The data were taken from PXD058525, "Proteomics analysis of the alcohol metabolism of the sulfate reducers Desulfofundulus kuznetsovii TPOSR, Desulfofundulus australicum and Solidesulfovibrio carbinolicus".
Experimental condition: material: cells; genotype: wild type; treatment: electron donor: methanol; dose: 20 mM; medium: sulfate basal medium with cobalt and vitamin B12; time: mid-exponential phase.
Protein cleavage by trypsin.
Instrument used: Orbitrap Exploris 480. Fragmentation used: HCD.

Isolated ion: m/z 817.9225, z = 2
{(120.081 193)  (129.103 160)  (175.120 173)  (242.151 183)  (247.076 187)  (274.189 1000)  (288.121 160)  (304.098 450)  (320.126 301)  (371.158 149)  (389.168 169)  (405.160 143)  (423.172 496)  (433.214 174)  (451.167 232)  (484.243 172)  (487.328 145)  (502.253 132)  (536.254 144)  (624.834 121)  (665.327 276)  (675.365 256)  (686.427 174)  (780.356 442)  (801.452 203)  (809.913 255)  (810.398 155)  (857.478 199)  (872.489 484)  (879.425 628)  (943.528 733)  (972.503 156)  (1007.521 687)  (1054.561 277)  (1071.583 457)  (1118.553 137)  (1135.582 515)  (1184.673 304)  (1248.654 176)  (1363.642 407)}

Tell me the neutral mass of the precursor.
Computed: 1633.830 Da. Method: (m/z − 1.00728) × 2.

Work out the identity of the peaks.
m/z 120.081: imm F
m/z 129.103: y(1)-H2O
m/z 242.151: int AAV
m/z 247.076: b(2)
m/z 304.098: b(3)
m/z 320.126: int DGF
m/z 423.172: a(4)
m/z 433.214: int DGFL
m/z 451.167: b(4)
m/z 487.328: y(5)
m/z 686.427: y(7)
m/z 801.452: y(8)
m/z 872.489: y(9)
m/z 943.528: y(10)
m/z 1054.561: y(11)-NH3
m/z 1071.583: y(11)
m/z 1184.673: y(12)

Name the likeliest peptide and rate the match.
MDGFLQAADAQAAVVK
Reliability: 99%

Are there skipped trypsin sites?
Zero.

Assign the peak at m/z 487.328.
Peak m/z 487.328 -> y(5): the last 5 residues (AAVVK), charge 1+.